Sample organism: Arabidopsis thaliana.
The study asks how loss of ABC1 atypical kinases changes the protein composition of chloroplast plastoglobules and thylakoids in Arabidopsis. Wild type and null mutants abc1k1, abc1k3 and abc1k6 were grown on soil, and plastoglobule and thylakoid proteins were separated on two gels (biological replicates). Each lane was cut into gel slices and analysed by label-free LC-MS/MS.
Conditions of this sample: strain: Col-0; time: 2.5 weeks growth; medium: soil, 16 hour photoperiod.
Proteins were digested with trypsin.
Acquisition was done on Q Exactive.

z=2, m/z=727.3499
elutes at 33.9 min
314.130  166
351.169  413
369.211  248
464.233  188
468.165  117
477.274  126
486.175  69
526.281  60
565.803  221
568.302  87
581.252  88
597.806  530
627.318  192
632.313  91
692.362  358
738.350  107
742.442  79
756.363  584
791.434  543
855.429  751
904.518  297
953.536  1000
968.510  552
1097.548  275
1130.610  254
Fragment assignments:
* 351.17 = y3 +GM[+15.9949]K
* 627.32 = y5 +YI
* 756.36 = y6 +E
* 855.43 = y7 +V
* 968.51 = y8 +L
* 1097.55 = y9 +E
* 597.81 = y10 2+ +P
* 486.18 = b5
* 692.36 = y6-CH4SO
* 738.35 = y6-H2O
* 791.43 = y7-CH4SO
* 904.52 = y8-CH4SO
* 1130.61 = y10-CH4SO
* 565.80 = y10-CH4SO 2+
* 632.31 = y11-H2O 2+
* 468.17 = b5-H2O
* 581.25 = b6-H2O
Hits:
  GDSPELVEYIGM[+15.9949]K [0.99]
Molecular formula: C63H100N14O23S
Calculated monoisotopic mass: 1452.6806 Da
Matched intensity: 74%
Cleavages seen: 7 of 12